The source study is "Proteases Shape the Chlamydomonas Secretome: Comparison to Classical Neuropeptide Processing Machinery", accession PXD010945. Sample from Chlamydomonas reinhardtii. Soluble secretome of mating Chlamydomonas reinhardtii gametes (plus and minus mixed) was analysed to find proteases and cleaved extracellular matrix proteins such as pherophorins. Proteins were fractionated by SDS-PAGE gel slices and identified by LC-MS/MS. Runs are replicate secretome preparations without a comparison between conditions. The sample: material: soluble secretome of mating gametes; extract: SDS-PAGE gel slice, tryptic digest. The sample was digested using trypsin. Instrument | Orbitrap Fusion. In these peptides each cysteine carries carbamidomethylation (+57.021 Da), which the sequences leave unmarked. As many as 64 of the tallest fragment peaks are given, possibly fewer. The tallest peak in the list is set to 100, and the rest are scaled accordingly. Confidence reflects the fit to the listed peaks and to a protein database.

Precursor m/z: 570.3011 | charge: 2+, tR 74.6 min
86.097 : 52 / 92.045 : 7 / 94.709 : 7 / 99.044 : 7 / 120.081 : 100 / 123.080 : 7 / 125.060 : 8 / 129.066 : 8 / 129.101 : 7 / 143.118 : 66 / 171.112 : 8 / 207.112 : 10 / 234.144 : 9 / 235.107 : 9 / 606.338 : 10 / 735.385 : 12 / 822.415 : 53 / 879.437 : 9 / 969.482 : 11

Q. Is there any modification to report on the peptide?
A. Negative.

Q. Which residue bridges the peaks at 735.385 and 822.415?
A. The observed gap, 87.030, agrees with the residue mass of serine (S), 87.032.

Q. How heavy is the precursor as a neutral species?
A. 1138.588 Da, which is the difference m/z − 1.00728 multiplied by 2.

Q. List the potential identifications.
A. GIFSETSAISK
Confidence: almost certain, 99%

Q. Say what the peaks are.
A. y2 = 234.144, y6 = 606.338, y7 = 735.385, y8 = 822.415, y9 = 969.482, b2 = 171.112, y1-H2O = 129.101, a2 = 143.118, internal-FS-CO = 207.112, internal-FS = 235.107, imm L/I = 86.097, imm F = 120.081